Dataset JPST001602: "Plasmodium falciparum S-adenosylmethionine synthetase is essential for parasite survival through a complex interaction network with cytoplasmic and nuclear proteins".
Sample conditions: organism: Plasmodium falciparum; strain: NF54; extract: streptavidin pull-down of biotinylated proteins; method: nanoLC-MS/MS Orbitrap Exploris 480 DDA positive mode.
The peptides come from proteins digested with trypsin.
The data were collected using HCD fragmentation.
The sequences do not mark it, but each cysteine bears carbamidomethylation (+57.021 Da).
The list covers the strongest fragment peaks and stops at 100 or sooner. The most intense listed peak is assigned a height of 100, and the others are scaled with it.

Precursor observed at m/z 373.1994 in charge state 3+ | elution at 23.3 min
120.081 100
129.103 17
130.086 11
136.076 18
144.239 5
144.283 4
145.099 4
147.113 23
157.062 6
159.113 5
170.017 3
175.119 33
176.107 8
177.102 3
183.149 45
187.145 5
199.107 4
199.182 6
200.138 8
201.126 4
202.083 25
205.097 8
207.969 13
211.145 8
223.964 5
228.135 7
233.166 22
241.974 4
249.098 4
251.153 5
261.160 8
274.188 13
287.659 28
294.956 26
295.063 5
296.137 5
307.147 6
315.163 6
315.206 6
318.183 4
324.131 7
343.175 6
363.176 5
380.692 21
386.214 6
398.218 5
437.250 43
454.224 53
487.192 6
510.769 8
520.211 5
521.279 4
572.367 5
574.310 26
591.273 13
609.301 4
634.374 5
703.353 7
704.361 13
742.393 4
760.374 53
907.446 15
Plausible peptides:
* PLFGEHYVR - 99%
Molecular formula: C53H76N14O13
Mass error: +4.2 ppm
Cleavages seen: 8 of 8
Peak assignments: 120.081: imm(F); 136.076: imm(Y); 175.119: y1; 177.102: FG-CO internal; 183.149: a2; 205.097: FG internal; 211.145: b2; 233.166: LF-CO internal; 261.160: LF internal; 274.188: y2; 287.659: y4++; 318.183: LFG internal; 324.131: GEH internal; 343.175: y5-H2O++; 380.692: y6++; 437.250: y3; 454.224: y7++; 487.192: GEHY internal; 510.769: y8++; 574.310: y4; 703.353: y5; 760.374: y6; 907.446: y7